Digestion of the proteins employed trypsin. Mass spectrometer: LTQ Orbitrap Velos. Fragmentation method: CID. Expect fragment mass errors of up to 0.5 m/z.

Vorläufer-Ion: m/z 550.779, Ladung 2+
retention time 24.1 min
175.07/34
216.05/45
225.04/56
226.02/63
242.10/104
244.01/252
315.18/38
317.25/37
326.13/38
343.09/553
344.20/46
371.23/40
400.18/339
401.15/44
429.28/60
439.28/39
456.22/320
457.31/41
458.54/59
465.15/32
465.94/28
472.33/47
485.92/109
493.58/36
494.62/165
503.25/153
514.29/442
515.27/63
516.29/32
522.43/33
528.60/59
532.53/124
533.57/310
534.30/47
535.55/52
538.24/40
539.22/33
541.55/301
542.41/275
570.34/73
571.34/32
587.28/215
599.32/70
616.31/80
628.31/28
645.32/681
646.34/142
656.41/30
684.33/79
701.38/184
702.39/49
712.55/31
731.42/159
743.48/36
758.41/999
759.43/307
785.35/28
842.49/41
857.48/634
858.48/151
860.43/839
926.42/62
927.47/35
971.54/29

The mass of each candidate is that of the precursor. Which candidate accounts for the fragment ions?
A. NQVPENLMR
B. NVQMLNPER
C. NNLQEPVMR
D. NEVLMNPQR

D, that is, NEVLMNPQR. Matched b and y ion counts: 8 for A, 7 for B, 5 for C and 14 for D.

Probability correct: 0.99
What each peak is: y_6 758.41; y_5 645.32; y_7 857.48; b_3 343.09; y_4 514.29; y_3 400.18; b_4 456.22; y_6 isotope 759.43; prec-H2O++ 541.55; b_2 244.01; b_5 587.28; b_6 701.38; y_7 isotope 858.48; y_5 isotope 646.34; b_6-NH3 684.33; b_5-NH3 570.34; b_2-H2O 226.02; y_4 isotope 515.27; b_8 926.42; y_7++ 429.28; b_6 isotope 702.39; a_2 216.05; y_3 isotope 401.15; b_4 isotope 457.31; b_4-NH3 439.28; b_3-NH3 326.13; a_3 315.18; b_8 isotope 927.47; y_1 175.07; b_5-NH3 isotope 571.34; y_5-NH3 628.31